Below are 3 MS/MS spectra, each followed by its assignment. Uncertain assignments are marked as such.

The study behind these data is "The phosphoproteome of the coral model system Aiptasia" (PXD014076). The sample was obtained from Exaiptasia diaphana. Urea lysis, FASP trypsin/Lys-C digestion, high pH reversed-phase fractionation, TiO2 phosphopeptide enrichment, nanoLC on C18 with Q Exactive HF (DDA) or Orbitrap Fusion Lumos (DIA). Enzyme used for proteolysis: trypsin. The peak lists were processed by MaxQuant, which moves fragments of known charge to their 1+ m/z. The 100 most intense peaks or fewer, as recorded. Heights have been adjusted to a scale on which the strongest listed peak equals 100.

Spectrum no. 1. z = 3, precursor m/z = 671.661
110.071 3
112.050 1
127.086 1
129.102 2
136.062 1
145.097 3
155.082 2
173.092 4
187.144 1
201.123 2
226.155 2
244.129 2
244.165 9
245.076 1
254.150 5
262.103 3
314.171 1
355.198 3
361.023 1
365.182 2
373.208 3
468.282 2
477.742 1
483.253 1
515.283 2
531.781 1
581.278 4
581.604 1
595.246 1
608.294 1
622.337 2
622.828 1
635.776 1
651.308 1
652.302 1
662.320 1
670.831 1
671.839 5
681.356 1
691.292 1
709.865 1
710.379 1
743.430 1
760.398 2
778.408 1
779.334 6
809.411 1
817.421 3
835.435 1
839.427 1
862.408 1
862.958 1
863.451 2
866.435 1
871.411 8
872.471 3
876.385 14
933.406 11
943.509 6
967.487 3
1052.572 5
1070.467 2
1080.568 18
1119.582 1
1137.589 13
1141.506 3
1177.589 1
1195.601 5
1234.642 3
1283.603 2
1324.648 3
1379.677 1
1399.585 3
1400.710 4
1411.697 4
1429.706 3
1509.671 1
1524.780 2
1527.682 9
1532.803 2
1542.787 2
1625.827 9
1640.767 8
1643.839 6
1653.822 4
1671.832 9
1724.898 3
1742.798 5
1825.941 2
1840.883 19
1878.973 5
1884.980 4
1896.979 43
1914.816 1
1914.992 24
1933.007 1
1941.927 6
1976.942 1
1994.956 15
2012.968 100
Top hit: ATVTIKEEAHGPPS[Phospho]PSSPK (prob. 85%); or ATVTIKEEAHGPPSPSS[Phospho]PK (prob. 10%)
Same sequence; the site is what is uncertain.
Peak assignments (top candidate): parent+ = 2012.968, y17+ = 1840.883, b10+ = 1080.568, y8+ = 876.385, b11+ = 1137.589, y9+ = 933.406, y14+ = 1527.682, y2+ = 244.165, b17-H3PO4+ = 1671.832, y15+ = 1640.767, y16++ = 871.411, y7+ = 779.334, y18+ = 1941.927, y16-H3PO4+ = 1643.839, b9+ = 943.509, b3-H2O+ = 254.150, a10+ = 1052.572, b2+ = 173.092, y16+++ = 581.278, b14-H3PO4+ = 1400.710, b4+ = 373.208, immonium H = 110.071, b8+ = 872.471, y11+ = 1141.506, b4-H2O+ = 355.198, b12+ = 1234.642, y14-H3PO4+ = 1429.706, y13+ = 1399.585, a2+ = 145.097, y1-H2O+ = 129.102, y10+ = 1070.467, b5-H2O+ = 468.282, y5+ = 515.283, internal TV = 201.123, y15-H3PO4+ = 1542.787, b2-H2O+ = 155.082, y2-H2O+ = 226.155, y9-H3PO4+ = 835.435, y8-H3PO4+ = 778.408, y14-H2O+ = 1509.671, b11-H2O+ = 1119.582, y3-NH3+ = 314.171, y13-H3PO4++ = 651.308, b10-H2O++ = 531.781, y16-H2O++ = 862.408, y12++ = 635.776, y13-H2O++ = 691.292, y7-H3PO4+ = 681.356, b7+ = 743.430

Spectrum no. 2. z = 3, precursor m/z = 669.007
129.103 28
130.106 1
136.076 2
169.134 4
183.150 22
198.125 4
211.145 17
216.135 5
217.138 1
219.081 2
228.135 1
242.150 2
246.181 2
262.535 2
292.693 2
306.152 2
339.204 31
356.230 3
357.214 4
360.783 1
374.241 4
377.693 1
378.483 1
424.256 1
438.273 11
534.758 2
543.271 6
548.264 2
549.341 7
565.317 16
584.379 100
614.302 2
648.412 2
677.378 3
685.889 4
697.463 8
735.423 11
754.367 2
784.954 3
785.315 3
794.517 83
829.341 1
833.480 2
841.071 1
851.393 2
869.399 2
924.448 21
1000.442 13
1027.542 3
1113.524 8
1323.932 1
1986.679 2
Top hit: KSPS[Phospho]KDEDMLPLPLQVK (prob. 75%); or KS[Phospho]PSKDEDMLPLPLQVK (prob. 20%)
Same sequence; the site is what is uncertain.
Peak assignments (top candidate): y5+ = 584.379, y7+ = 794.517, internal PLQ = 339.204, y1-H2O+ = 129.103, internal LP-CO = 183.150, internal LP = 211.145, b9-H3PO4+ = 1000.442, internal PLQV = 438.273, y6+ = 697.463, b10-H3PO4+ = 1113.524, internal PLPLQ = 549.341, b2+ = 216.135, y3-NH3+ = 357.214, b2-H2O+ = 198.125, y3+ = 374.241, y3-H2O+ = 356.230, y5++ = 292.693, internal LQ = 242.150, y2+ = 246.181, internal PLPLQV = 648.412, b8-H3PO4+ = 869.399, b7-H3PO4++ = 377.693, b2+ M+1 = 217.138, internal QV = 228.135, y1-H2O+ M+1 = 130.106

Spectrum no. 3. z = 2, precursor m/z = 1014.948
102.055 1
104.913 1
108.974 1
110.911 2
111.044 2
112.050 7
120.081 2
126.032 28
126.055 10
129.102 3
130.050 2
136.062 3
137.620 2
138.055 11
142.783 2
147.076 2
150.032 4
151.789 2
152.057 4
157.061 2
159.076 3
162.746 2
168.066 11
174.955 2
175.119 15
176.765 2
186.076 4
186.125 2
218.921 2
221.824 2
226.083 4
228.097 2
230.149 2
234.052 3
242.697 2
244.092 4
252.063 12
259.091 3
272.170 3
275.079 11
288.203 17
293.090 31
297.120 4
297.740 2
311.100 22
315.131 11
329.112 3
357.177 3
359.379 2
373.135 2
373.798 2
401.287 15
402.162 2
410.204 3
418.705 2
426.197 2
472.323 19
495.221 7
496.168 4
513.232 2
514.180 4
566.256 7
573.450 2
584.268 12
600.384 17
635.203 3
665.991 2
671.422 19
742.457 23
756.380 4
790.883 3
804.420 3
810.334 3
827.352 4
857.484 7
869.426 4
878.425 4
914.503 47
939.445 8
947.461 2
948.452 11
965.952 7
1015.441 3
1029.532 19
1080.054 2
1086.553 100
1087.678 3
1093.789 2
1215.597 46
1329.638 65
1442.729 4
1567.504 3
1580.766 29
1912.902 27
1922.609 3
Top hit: ASSSSS[Phospho]LNEGDGDAAQALLR (prob. 45%); or ASSS[Phospho]SSLNEGDGDAAQALLR (prob. 20%); or ASSSS[Phospho]SLNEGDGDAAQALLR (prob. 15%); or ASS[Phospho]SSSLNEGDGDAAQALLR (prob. 15%)
Same sequence; the site is what is uncertain.
Peak assignments (top candidate): y11+ = 1086.553, y13+ = 1329.638, y9+ = 914.503, y12+ = 1215.597, y7+ = 742.457, y6+ = 671.422, y10+ = 1029.532, y4+ = 472.323, y2+ = 288.203, y5+ = 600.384, y1+ = 175.119, y3+ = 401.287, b4-H2O+ = 315.131, parent-H3PO4++ = 965.952, y8+ = 857.484, y15-H3PO4++ = 756.380, y14+ = 1442.729, internal NE = 244.092, internal NE-H2O = 226.083, b2+ = 159.076, internal LNE = 357.177, b5-H2O+ = 402.162, b3-H2O+ = 228.097, immonium E = 102.055